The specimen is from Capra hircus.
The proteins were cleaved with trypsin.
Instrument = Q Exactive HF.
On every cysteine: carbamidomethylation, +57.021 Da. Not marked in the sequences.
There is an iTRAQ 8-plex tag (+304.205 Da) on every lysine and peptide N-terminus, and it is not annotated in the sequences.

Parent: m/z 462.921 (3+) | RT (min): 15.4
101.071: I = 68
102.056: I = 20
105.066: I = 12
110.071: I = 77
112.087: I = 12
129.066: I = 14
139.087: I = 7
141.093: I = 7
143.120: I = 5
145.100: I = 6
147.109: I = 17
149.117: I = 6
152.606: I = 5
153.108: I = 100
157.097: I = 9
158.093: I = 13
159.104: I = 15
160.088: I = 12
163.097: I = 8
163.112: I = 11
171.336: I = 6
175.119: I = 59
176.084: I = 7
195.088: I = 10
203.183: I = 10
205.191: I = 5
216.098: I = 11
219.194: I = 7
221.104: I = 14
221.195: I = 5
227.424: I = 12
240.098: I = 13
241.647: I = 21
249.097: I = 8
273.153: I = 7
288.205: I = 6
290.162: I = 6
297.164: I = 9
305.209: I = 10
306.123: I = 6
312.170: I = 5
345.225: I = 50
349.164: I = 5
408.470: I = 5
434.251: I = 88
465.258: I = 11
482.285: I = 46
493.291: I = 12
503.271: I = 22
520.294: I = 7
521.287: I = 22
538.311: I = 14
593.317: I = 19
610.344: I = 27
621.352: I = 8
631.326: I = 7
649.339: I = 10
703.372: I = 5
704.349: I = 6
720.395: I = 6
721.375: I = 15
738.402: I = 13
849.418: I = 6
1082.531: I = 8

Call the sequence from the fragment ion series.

The neutral mass calculated from the precursor m/z 462.921 and charge 3+ is 1385.741 Da.

The y ions, taken from the C-terminus, build up from water plus a proton (19.018):
y1 175.119: +156.101 = R
y2 288.205: +113.086 = L/I
y3 345.225: +57.020 = G
y4 482.285: +137.060 = H
y5 610.344: +128.059 = Q
y6 738.402: +128.058 = Q
How far from the last y ion to MH+? 648.35 = a gap, not read here

With a proton (1.007) as the starting point, the b ladder from the N-terminus reads:
b1 434.251: +433.244 = E with the terminal +304.21
b2 521.287: +87.036 = S
b3 649.339: +128.052 = Q

The sequence assigned to this spectrum is ESQQQHGLR, and its computed mass is 1385.732 Da. The mass differences alone cannot distinguish L from I.

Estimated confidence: very likely, 90%
Labelled peaks:
175.119	y1 +R
288.205	y2 +L
345.225	y3 +G
482.285	y4 +H
241.647	y4++
610.344	y5 +Q
738.402	y6 +Q
434.251	b1 +E
521.287	b2 +S
649.339	b3 +Q
158.093	y1-NH3
465.258	y4-NH3
593.317	y5-NH3
297.164	y5-NH3++
721.375	y6-NH3
503.271	b2-H2O
631.326	b3-H2O
1082.531	b7-NH3
493.291	a2
621.352	a3
195.088	internal-HG
216.098	internal-SQ
101.071	Q immonium
102.056	E immonium
110.071	H immonium
112.087	R-NH3 immonium